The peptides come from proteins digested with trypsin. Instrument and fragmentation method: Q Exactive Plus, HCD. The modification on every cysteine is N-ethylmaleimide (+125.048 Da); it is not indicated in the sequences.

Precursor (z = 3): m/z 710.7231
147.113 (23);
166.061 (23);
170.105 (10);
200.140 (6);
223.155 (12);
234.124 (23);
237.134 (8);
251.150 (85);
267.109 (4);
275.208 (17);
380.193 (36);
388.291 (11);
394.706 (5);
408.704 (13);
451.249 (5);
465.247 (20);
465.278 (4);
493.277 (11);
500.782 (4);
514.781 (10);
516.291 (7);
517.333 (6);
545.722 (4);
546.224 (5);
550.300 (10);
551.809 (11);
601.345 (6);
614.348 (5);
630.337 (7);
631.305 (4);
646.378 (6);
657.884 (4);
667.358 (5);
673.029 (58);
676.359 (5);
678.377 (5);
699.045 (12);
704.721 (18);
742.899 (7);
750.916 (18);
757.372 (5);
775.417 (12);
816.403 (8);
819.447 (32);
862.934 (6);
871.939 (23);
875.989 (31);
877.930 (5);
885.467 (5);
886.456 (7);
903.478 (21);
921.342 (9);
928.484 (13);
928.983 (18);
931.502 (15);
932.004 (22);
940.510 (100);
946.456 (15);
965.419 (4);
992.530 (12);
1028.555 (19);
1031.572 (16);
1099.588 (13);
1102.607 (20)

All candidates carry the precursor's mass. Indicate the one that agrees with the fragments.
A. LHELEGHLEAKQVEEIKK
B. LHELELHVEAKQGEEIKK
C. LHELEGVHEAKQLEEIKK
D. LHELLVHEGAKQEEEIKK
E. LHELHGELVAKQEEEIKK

(E)
Matched ions (b and y): 20 for A, 15 for B, 15 for C, 27 for D and 34 for E.

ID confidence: confident
Peak annotations:
147.11	y1
275.21	y2
388.29	y3
517.33	y4
646.38	y5
775.42	y6
903.48	y7
1031.57	y8
516.29	y8++
1102.61	y9
551.81	y9++
601.35	y10++
657.88	y11++
750.92	y13++
819.45	y14++
875.99	y15++
940.51	y16++
673.03	y17+++
251.15	b2
380.19	b3
493.28	b4
630.34	b5
816.40	b7
408.70	b7++
465.25	b8++
1028.56	b9
514.78	b9++
1099.59	b10
550.30	b10++
614.35	b11++
678.38	b12++
742.90	b13++
871.94	b15++
928.48	b16++
992.53	b17++
885.47	y7-H2O
886.46	y7-NH3
931.50	y16-H2O++
932.00	y16-NH3++
862.93	b15-H2O++
223.16	a2
704.72	precursor-H2O+++
200.14	AK internal
267.11	HE internal
928.98	b16++ M+1